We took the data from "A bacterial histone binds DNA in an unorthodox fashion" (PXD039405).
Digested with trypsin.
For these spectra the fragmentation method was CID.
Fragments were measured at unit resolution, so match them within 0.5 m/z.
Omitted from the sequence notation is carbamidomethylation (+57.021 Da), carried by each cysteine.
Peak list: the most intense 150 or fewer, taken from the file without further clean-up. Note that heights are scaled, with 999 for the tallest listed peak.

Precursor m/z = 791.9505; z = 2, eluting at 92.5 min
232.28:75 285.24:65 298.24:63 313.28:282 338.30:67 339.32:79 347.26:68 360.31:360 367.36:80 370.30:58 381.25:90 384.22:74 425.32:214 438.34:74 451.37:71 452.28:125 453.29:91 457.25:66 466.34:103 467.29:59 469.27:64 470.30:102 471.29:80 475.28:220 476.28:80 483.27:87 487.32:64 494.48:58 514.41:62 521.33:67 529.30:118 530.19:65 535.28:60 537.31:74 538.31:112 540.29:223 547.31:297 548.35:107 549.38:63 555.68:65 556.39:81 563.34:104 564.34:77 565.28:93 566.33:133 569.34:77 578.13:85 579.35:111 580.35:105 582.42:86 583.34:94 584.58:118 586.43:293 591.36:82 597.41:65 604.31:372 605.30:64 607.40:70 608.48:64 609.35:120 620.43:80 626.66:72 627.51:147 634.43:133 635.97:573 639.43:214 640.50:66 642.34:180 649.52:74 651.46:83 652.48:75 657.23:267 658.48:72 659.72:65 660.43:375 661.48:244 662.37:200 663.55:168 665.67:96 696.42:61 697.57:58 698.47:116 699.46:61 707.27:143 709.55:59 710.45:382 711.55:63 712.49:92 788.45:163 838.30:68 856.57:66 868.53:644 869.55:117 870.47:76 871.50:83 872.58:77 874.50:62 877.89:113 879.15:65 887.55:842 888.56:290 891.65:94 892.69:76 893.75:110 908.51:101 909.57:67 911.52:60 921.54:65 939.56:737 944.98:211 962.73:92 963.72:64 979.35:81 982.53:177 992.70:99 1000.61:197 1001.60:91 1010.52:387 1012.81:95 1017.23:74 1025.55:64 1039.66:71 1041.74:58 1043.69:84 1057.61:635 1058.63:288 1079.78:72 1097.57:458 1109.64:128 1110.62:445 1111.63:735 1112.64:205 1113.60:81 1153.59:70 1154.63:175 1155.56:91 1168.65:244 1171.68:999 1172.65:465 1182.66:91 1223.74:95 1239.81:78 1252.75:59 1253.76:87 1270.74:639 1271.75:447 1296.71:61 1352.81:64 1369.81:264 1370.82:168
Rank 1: NVVVNGLVLAEDGRK, 99%
Calculated mass: 1581.8839 Da
Precursor error: +1.6 ppm
Bonds covered: 11 of 14
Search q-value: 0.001
Taxon: Bdellovibrio bacteriovorus
Measured neutral mass: 1581.886 Da
Stretches of unproven order: N1-V2, G13-K15
Annotation: {"360.31": "y3", "475.28": "y4", "604.31": "y5", "788.45": "y7", "887.55": "y8", "1000.61": "y9", "1057.61": "y10", "529.30": "y10(2+)", "1171.68": "y11", "1270.74": "y12", "635.97": "y12(2+)", "1369.81": "y13", "313.28": "b3", "583.34": "b6", "696.42": "b7", "908.51": "b9", "1223.74": "b12", "457.25": "y4-H2O", "1039.66": "y10-H2O", "1153.59": "y11-H2O", "1154.63": "y11-NH3", "1253.76": "y12-NH3", "1352.81": "y13-NH3", "565.28": "b6-H2O", "566.33": "b6-NH3", "384.22": "a4", "476.28": "y4 iso1", "605.30": "y5 iso1", "888.56": "y8 iso1", "909.57": "b9 iso1", "1001.60": "y9 iso1", "1058.63": "y10 iso1", "1155.56": "y11-NH3 iso1", "1172.65": "y11 iso1", "1271.75": "y12 iso1", "1370.82": "y13 iso1"}